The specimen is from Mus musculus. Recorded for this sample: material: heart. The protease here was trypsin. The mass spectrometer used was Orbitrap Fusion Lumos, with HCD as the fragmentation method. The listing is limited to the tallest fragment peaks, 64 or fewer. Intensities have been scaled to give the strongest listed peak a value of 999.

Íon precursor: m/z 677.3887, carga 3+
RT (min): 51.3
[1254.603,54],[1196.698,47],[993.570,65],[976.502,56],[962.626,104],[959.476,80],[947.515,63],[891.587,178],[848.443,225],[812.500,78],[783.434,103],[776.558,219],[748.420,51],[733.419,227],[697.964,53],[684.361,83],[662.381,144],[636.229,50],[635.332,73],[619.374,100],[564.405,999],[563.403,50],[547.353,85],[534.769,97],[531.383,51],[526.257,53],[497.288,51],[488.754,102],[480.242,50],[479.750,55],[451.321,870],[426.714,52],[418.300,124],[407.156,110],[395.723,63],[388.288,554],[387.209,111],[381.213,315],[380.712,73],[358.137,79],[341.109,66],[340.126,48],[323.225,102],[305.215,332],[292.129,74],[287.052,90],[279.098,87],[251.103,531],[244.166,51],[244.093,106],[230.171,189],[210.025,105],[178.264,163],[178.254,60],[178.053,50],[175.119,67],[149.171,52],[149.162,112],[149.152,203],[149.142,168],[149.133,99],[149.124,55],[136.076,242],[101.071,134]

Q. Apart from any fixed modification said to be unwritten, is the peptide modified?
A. Yes - a TMTpro tag on K6 and a TMTpro tag on K12.

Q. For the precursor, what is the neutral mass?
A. 2029.144 Da, which is the difference m/z − 1.00728 multiplied by 3.

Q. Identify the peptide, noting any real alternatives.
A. DYQDNK(+304.21)ADVILK(+304.21) (prob. 99%)

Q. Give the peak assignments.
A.
451.321: y1
564.405: y2
776.558: y4
891.587: y5
962.626: y6
697.964: y7(2+)
812.500: y9(2+)
279.098: b2
407.156: b3
636.229: b5
534.769: b6(2+)
1254.603: b8
526.257: b6-NH3(2+)
251.103: a2
244.093: int(QD)
292.129: int(YQ)
358.137: int(QDN)
547.353: int(NK(+304.21))
619.374: int(K(+304.21)AD)
662.381: int(DNK(+304.21))
733.419: int(DNK(+304.21)A)
101.071: imm(Q)
136.076: imm(Y)
305.215: whole tag

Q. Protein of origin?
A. Eukaryotic translation initiation factor 1A, X-chromosomal (Eif1ax, Q8BMJ3), residues 83 to 94 (not unique: other genes encoding it, 12).